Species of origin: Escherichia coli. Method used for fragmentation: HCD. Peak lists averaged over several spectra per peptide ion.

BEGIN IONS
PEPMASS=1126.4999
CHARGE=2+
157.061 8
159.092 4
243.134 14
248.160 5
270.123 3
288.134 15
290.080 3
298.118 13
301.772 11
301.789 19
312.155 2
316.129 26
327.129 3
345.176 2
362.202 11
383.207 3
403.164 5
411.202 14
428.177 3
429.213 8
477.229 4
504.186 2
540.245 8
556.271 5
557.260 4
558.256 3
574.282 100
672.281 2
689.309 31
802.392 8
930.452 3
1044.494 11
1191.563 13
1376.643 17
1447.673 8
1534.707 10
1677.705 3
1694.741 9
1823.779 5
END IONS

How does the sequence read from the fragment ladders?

Precursor: m/z 1126.4999; charge: 2+; neutral mass: 2250.985 Da.

Series: y; read from: C-terminus; start: water plus a proton (19.018):
y2 248.160: +229.142 = a gap that may be K + T (this step gives no order)
y3 362.202: +114.042 = N
y4 477.229: +115.027 = D
y5 574.282: +97.053 = P
y6 689.309: +115.027 = D
y7 802.392: +113.083 = L/I
y8 930.452: +128.060 = Q
y9 1044.494: +114.042 = N
y10 1191.563: +147.069 = F
y12 1376.643: +185.080 = a gap that may be A + N, or G + Q (this step gives no order)
y13 1447.673: +71.030 = A
y14 1534.707: +87.034 = S
y(n) 1694.741: +160.034 = a gap that may be C + G (this step gives no order)
y(n) 1823.779: +129.038 = E
The gap from the last y ion to the whole peptide (MH+) is 428.21, which corresponds to residues left unassigned

b series (read from the N-terminus; start 1.007, a proton):
b2 316.129: +315.122 = a gap that may be E + W (this step gives no order)
b3 429.213: +113.084 = L/I
b4 558.256: +129.043 = E

Partial sequence: [315.122]LE[160.034]SA[185.080]FNQLDPDN[229.142]. Leu and Ile weigh the same, so both are written L.

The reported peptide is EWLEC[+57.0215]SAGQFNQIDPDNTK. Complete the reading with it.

EW weighs 315.122, for the gap of 315.122.
C[+57.0215] weighs 160.031, for the gap of 160.034.
GQ weighs 185.080, for the gap of 185.080.
TK weighs 229.143, for the gap of 229.142.
Whole peptide: calculated 2250.985 Da, measured 2250.985.

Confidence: firm
Annotated peaks:
248.160: y2
362.202: y3
477.229: y4
574.282: y5
689.309: y6
802.392: y7
930.452: y8
1044.494: y9
1191.563: y10
1376.643: y12
1447.673: y13
1534.707: y14
1694.741: y15
1823.779: y16
316.129: b2
429.213: b3
558.256: b4
345.176: y3-NH3
556.271: y5-H2O
557.260: y5-NH3
672.281: y6-NH3
1677.705: y15-NH3
298.118: b2-H2O
411.202: b3-H2O
540.245: b4-H2O
288.134: a2
243.134: internal LE
290.080: internal EC[+57.0215]
327.129: internal PDN
403.164: internal LEC[+57.0215]
428.177: internal PDNT
159.092: immonium W